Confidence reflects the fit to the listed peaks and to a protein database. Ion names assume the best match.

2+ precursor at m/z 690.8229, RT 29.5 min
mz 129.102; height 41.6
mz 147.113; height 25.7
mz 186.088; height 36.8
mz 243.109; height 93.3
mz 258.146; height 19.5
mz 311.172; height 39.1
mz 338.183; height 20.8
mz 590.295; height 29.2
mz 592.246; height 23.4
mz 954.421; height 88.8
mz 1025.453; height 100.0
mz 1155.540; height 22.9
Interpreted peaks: 129.102 is y1-H2O | 147.113 is y1 | 186.088 is b2 | 243.109 is b3 | 258.146 is y2-H2O | 338.183 is b4-H2O | 954.421 is y8 | 1025.453 is y9
Suggested sequence: ANGLASQNGYEEK - fairly confident
Mods: none
Precursor error: -0.3 ppm
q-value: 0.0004
Source protein: K Homology domain-containing protein (LOC101264287, A0A3Q7IWI2)
Residues: 78-90
Taxon: Solanum lycopersicum
Measured neutral mass: 1379.631 Da

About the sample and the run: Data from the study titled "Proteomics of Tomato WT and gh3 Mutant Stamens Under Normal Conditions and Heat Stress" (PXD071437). Organism of origin: Solanum lycopersicum. The sample: strain: Micro-Tom; material: stamens from 10 mm floral buds. enzyme=trypsin. Measured on Q Exactive.